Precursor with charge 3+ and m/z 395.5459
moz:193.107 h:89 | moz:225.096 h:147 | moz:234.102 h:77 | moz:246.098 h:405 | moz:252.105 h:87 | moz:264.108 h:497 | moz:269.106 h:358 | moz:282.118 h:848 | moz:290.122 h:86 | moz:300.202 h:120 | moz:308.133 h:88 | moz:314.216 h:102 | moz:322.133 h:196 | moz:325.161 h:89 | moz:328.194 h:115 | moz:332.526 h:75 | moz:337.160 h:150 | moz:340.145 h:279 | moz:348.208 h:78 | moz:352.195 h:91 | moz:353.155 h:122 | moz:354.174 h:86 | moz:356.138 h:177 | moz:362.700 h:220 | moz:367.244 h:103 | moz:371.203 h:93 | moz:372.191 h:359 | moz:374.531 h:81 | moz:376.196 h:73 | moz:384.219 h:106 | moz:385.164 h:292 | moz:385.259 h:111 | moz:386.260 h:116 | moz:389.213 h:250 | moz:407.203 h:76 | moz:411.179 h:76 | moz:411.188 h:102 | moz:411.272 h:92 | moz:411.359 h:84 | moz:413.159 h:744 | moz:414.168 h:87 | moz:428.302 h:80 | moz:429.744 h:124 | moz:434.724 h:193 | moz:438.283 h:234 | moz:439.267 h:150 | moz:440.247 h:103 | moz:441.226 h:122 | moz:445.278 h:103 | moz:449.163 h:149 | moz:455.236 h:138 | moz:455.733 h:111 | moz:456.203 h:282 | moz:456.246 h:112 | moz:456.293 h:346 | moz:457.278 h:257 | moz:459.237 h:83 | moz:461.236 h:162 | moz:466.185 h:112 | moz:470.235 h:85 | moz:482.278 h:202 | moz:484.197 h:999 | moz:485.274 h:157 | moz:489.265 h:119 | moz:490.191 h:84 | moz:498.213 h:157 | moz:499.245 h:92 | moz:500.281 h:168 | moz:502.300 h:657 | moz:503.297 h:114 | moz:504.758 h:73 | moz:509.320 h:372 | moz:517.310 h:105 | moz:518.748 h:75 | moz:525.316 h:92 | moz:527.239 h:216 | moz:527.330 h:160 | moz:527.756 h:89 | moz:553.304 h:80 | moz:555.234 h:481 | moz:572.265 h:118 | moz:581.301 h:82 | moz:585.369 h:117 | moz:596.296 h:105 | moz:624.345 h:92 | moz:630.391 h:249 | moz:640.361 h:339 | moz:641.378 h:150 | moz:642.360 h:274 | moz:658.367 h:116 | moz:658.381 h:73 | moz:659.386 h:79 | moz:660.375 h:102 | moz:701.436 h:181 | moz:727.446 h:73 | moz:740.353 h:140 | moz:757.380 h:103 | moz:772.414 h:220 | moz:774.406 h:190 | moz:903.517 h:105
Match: GSHMAAKGKANL
Certainty: almost certain
Modified residues: none | Chemical formula: C49H85N17O15S | Cleavages seen: 7 of 11 | Source protein: Catalase (Cat, P24270) | Position in protein: 516-527 | Precursor neutral mass: 1183.616 Da | Residues the ladder does not order: G1-H3, A10-L12
Interpreted peaks: 445.278 y4+; 502.300 y5+; 630.391 y6+; 701.436 y7+; 903.517 y9+; 282.118 b3+; 413.159 b4+; 484.197 b5+; 555.234 b6+; 740.353 b8+; 434.724 b9++; 485.274 y5-NH3+; 264.108 b3-H2O+; 466.185 b5-H2O+; 461.236 b10-H2O++; 518.748 b11-NH3++; 385.164 a4+; 456.203 a5+; 527.239 a6+; 314.216 internal-KGK; 340.145 internal-HMA; 356.138 internal-SHM; 371.203 internal-GKAN; 385.259 internal-AKGK; 411.179 internal-HMAA

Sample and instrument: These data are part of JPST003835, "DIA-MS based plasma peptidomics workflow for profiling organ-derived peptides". Biological source: Mus musculus. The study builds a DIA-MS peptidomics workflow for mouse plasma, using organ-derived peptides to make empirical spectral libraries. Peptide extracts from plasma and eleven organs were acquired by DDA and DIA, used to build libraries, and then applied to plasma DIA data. Experimental condition: material: kidney; extract: endogenous peptide extract. The peptides were analyzed without enzymatic digestion. Measured on timsTOF HT.